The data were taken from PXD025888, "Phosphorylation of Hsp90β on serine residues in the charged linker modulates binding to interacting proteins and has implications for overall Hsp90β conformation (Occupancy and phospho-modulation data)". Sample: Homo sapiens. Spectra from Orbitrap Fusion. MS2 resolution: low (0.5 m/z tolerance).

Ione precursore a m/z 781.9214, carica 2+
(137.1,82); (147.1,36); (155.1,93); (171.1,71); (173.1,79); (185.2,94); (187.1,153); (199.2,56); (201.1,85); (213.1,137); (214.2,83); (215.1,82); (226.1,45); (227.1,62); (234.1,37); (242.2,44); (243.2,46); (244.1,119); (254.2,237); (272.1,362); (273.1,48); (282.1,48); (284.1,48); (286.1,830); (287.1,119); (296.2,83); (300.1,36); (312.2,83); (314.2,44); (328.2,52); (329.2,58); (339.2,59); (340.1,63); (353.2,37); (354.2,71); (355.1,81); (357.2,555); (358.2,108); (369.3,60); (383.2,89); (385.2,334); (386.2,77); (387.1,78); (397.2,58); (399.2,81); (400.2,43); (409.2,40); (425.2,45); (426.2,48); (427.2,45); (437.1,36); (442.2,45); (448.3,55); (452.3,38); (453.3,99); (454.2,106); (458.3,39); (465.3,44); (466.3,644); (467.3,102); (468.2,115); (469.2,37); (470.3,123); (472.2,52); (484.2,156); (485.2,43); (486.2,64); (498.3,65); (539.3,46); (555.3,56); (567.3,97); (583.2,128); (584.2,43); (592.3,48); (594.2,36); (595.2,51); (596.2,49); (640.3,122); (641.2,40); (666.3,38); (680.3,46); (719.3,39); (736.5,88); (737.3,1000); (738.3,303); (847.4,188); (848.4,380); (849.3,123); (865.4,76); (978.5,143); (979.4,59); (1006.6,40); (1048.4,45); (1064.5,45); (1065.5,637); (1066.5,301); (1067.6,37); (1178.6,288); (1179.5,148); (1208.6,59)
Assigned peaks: 147.1 y(1); 155.1 b(2)-H2O; 173.1 b(2); 242.2 y(2)-H2O; 243.2 y(2)-NH3; 286.1 b(3); 300.1 y(3)-NH3; 357.2 a(4); 385.2 b(4); 386.2 y(4)-H3PO4; 470.3 a(5); 484.2 y(4); 485.2 y(4)+i; 498.3 b(5); 567.3 b(6)-H2O; 680.3 b(7)-H2O; 737.3 y(13)-H2O^2; 847.4 y(7)-H2O; 848.4 y(7)-NH3; 849.3 y(7)-NH3+i; 865.4 y(7); 978.5 y(8); 979.4 y(8)+i; 1048.4 y(9)-NH3; 1065.5 y(9); 1066.5 y(9)+i; 1178.6 y(10); 1179.5 y(10)+i
Assignment: ATIVLSIMHLS(ph)GIK
Certainty: 98%
Competing matches: -
Formula: C67H120N17O21PS
Theoretical neutral mass: 1561.8303 Da
Source protein: Protein FAM8A1 (FAM8A1, Q9UBU6)
Residues: 265-278
Organism: Homo sapiens
Order not shown by the fragments: A1-T2, M8-L10, S11-I13